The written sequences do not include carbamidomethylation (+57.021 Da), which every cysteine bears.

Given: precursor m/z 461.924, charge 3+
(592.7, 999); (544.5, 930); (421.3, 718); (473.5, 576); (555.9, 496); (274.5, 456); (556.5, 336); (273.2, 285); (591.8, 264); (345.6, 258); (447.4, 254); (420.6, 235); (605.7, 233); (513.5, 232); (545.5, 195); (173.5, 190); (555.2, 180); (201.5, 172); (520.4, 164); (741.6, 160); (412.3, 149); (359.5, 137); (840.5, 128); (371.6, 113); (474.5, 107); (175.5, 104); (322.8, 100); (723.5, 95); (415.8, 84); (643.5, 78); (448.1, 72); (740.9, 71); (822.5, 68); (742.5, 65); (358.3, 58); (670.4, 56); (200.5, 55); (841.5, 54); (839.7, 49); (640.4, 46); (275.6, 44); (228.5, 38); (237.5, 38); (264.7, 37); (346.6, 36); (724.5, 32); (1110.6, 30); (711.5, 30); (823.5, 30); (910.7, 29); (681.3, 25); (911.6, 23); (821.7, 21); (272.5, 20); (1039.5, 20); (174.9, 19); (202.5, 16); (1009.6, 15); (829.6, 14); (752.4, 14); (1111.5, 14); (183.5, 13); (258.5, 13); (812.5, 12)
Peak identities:
173.5: y3++ or a2
175.5: y1
201.5: b2
237.5: y4++
274.5: y2
345.6: y3
359.5: b4
371.6: b8++
447.4: b10-H2O++
473.5: y4
474.5: y4 iso1
513.5: y10++
520.4: b11++
544.5: y5
545.5: y5 iso1
555.9: b12++
592.7: y12++
605.7: b13++
643.5: y6
670.4: b7
723.5: b8-H2O
724.5: b8-H2O iso1
741.6: b8
742.5: b8 iso1
822.5: b9-H2O
823.5: b9-H2O iso1
829.6: y8
840.5: b9
841.5: b9 iso1
910.7: y9-H2O
1110.6: b12
1111.5: b12 iso1
Plausible peptides:
  SLGTPVDAVAQAVR - 99%
Monoisotopic mass: 1382.7518 Da
Explained intensity: 68%

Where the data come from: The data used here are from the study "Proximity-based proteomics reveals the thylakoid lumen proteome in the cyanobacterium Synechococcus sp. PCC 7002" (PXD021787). Species listed for the study: Synechococcus sp. and Picosynechococcus sp. PCC 7002. Sample conditions: strain: PCC 7002; material: cells; medium: A+ medium, 37 °C, continuous light; treatment: biotin-phenol 2.5 mM 30 min then H2O2 10 mM 1 min (APEX2 labelling); extract: streptavidin enrichment of biotinylated proteins, on-bead trypsin digest. The peptides come from proteins digested with trypsin. Instrument for these spectra: Q Exactive HF-X. Fragment m/z values are accurate only to about 0.5.